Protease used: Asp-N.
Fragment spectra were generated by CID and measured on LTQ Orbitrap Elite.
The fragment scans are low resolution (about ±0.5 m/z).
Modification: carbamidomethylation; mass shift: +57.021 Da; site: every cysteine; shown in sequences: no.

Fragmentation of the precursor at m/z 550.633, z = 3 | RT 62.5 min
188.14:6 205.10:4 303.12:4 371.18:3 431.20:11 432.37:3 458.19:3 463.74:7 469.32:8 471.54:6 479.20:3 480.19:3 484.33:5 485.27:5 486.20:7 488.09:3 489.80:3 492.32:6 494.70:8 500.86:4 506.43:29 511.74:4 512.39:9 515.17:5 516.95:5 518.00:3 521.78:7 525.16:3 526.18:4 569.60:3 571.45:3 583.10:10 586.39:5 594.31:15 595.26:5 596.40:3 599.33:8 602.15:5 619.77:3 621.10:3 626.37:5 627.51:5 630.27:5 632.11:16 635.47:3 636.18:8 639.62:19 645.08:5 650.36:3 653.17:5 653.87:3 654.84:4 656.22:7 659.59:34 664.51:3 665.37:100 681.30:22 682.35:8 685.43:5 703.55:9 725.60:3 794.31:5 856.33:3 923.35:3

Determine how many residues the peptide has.
Number of residues: 14.

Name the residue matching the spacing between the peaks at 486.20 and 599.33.
Spacing 113.13 -> leucine or isoleucine (L/I), residue mass 113.08.

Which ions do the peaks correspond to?
y3 at 303.12, y4 at 431.20, y4 isotope at 432.37, b8++ at 485.27, b4 at 486.20, y13+++ at 512.39, y10++ at 583.10, y5 at 594.31, y5 isotope at 595.26, b5 at 599.33, y11++ at 639.62, b11-H2O++ at 665.37, y6 at 681.30, y6 isotope at 682.35, y12++ at 703.55, y7 at 794.31, y8 at 923.35

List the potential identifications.
- DEKLIKEISYQARG (almost certain)

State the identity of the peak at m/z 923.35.
At m/z 923.35: y8, corresponding to the last 8 residues (EISYQARG), charge 1+.

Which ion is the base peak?
The peak at m/z 665.37 belongs to b11-H2O++, i.e. the first 11 residues (DEKLIKEISYQ), charge 2+ after loss of water.

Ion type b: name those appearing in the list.
b4, b5 and b8.